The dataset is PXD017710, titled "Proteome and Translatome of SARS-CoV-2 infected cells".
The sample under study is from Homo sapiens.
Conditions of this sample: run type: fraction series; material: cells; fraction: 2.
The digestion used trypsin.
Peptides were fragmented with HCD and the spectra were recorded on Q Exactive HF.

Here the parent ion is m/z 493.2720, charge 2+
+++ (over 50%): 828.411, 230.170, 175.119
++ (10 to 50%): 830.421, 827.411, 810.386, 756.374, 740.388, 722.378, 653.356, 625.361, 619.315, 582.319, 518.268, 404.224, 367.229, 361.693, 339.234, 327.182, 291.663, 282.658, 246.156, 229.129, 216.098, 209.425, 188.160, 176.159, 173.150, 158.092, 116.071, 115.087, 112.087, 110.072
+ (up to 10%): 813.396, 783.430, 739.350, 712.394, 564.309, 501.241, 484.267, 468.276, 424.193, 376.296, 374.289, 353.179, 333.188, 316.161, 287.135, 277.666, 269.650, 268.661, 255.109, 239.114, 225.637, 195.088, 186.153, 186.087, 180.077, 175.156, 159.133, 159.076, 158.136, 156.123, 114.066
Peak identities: 175.119 is y1, 246.156 is y2, 333.188 is y3, 404.224 is y4, 518.268 is y5, 619.315 is y6, 367.229 is b1, 468.276 is b2, 582.319 is b3, 653.356 is b4, 327.182 is b4^2, 740.388 is b5, 158.092 is y1-NH3, 229.129 is y2-NH3, 316.161 is y3-NH3, 501.241 is y5-NH3, 564.309 is b3-H2O, 722.378 is b5-H2O, 361.693 is b5-H2O^2, 339.234 is a1, 625.361 is a4, 712.394 is a5, 484.267 is precursor-H2O^2, 159.076 is int(AS), 186.087 is int(NA), 216.098 is int(TN), 287.135 is int(TNA), 110.072 is imm H, 112.087 is imm R-NH3, 230.170 is cleaved tag
Plausible peptides: {"(+229.16)-HTNASAR": "99%"}
Modified residues: a TMT 6/10/11-plex tag on the N-terminus
Matched intensity: 60%
Bond coverage: 6 of 6
Protein: Actin-related protein 2/3 complex subunit 2 (ARPC2, O15144)
Position in protein: 231-237
Species: Homo sapiens
Order not shown by the fragments: none